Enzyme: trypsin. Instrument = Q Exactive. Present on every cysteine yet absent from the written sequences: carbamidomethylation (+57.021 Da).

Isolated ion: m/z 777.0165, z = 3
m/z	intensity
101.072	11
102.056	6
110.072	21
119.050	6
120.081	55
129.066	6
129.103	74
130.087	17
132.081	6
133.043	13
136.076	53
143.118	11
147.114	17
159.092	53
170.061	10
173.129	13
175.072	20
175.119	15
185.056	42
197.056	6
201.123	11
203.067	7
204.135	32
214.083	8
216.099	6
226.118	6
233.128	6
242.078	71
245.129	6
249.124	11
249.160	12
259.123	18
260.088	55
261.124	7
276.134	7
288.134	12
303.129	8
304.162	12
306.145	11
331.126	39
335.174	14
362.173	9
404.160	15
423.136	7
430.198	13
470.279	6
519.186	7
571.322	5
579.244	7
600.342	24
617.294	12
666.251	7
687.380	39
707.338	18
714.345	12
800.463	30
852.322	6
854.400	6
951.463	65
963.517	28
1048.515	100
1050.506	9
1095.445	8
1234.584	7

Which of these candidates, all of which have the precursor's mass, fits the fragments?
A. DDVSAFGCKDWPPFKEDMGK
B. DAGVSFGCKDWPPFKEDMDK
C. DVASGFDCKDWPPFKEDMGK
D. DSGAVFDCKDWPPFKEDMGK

Answer: D
Matching the b and y ions to the spectrum gives 11 for A, 2 for B, 12 for C and 15 for D.

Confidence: firm, 99%
Matched peaks: 101.07 = internal GA-CO | 102.06 = Imm-E | 120.08 = Imm-F | 129.07 = internal GA | 129.10 = y1-H2O+ | 130.09 = y1-NH3+ | 133.04 = Imm-C(cam) | 147.11 = y1+ | 159.09 = Imm-W | 175.07 = a2+ | 185.06 = b2-H2O+ | 203.07 = b2+ | 204.14 = y2+ | 216.10 = internal SGA | 242.08 = b3-H2O+ | 245.13 = internal PF | 260.09 = b3+ | 303.13 = a4+ | 331.13 = b4+ | 335.17 = y3+ | 362.17 = internal VFD | 404.16 = internal DCK | 423.14 = internal FDC | 430.20 = b5+ | 470.28 = internal PPFK | 519.19 = internal DCKD | 579.24 = y5+ | 617.29 = internal PFKED | 707.34 = y6+ | 714.35 = internal PPFKED | 852.32 = b8+ | 854.40 = y7+ | 951.46 = y8+ | 1048.52 = y9+ | 1095.45 = b10+ | 1234.58 = y10+